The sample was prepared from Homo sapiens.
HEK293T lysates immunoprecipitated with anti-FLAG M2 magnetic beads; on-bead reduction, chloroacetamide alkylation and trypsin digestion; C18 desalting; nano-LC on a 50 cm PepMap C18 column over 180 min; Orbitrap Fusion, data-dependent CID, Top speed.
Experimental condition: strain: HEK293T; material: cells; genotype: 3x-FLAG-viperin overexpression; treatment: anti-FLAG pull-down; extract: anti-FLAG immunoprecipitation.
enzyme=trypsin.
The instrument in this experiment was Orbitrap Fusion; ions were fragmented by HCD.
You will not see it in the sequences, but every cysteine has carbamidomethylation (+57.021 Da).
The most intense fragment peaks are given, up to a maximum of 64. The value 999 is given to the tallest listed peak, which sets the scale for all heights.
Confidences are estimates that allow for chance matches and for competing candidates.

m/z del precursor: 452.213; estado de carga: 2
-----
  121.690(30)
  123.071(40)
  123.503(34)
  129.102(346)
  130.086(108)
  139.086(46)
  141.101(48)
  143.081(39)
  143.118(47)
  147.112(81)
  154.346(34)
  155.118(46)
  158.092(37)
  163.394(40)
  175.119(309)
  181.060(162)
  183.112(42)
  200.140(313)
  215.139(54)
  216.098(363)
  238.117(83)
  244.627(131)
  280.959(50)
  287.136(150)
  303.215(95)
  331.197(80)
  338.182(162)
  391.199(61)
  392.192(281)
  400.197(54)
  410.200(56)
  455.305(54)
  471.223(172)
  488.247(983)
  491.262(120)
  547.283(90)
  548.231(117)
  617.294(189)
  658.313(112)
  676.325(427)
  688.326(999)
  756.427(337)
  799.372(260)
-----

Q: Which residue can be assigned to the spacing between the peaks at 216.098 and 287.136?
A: The match is alanine (A): gap 71.038, residue mass 71.037.

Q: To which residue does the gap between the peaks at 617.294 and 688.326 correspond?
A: Gap: 71.032 | Match: alanine (A) | Residue mass: 71.037

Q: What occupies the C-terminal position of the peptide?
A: Arginine, written R.

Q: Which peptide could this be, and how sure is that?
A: SQAEPSER [very strong, 99%]

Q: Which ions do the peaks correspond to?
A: 158.092 y1-NH3 | 175.119 y1 | 216.098 b2 | 244.627 y4++ | 287.136 b3 | 471.223 y4-NH3 | 488.247 y4 | 617.294 y5 | 688.326 y6